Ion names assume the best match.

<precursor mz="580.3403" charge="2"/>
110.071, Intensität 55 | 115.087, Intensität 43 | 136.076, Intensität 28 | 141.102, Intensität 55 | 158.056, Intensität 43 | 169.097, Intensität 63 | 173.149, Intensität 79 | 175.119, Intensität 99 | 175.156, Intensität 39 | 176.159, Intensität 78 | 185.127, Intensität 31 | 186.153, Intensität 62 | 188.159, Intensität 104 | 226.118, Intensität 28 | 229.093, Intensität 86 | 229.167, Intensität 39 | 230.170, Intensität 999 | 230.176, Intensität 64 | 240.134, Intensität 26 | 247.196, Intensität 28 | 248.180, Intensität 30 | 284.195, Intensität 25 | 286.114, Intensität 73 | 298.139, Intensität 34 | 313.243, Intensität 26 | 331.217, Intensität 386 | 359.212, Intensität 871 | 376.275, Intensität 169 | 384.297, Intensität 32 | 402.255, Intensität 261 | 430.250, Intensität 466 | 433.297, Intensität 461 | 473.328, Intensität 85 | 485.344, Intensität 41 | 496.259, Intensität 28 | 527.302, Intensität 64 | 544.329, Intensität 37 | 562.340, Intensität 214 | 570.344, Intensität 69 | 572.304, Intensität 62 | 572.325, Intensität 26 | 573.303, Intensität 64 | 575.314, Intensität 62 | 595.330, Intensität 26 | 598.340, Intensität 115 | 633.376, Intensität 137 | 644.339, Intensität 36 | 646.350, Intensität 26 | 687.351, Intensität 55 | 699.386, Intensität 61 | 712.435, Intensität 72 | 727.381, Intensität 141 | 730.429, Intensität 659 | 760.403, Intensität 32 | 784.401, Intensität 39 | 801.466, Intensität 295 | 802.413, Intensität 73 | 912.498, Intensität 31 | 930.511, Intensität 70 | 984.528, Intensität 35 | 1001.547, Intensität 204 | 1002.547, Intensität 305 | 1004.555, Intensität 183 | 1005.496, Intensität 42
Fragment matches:
230.170: cleaved tag
359.212: b1
730.429: y5
430.250: b2
433.297: y2
331.217: a1
801.466: y6
402.255: a2
562.340: y3
376.275: y1
727.381: b5
633.376: y4
598.340: b4
570.344: a4
527.302: b3
169.097: int AP
699.386: a5
141.102: int AP-CO
784.401: b6
544.329: y3-H2O
298.139: int PAE
240.134: int APA
Peptide candidates:
#1 [TMT6plex]-EAPAEGK[TMT6plex], firm
Formula: C45[13C]8H88N10[15N]2O16 | Calculated monoisotopic mass: 1158.6650 Da | Mass error: +0.9 ppm | Bonds covered: 6 of 6 | From protein: Breast cancer anti-estrogen resistance protein 1 (BCAR1, P56945)

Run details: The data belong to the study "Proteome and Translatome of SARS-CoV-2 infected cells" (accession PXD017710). The sample was sourced from Homo sapiens. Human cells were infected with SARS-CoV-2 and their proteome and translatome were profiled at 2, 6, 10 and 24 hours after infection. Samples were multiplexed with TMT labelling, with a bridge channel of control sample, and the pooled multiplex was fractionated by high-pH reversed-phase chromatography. The sample: run type: fraction series; material: cells; fraction: 2. The proteins were cleaved with trypsin. Precursors were fragmented using HCD; instrument: Q Exactive HF.